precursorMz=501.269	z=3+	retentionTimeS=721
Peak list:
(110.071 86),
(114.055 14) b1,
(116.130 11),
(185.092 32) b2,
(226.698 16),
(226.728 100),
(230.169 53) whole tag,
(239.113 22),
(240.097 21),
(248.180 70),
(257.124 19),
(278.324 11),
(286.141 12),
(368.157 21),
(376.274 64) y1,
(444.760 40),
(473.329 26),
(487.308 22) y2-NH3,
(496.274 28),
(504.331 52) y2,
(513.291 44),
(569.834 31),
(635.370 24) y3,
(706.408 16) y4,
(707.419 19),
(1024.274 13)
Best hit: [Acetyl]-AAVQQQQAMQK[TMT6plex] 99%
Monoisotopic mass: 1500.7922 Da | Explained intensity: 32% | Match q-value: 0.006 | Source protein: (thale cress) hypothetical protein (At1g13690, A0A178WKP3) | Taxon: Arabidopsis thaliana | Stretches of unproven order: V3-Q7

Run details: Sample: Arabidopsis thaliana. The sample: material: whole seedlings. Enzyme: trypsin. The measurements used Q Exactive as the mass spectrometer and HCD for fragmentation.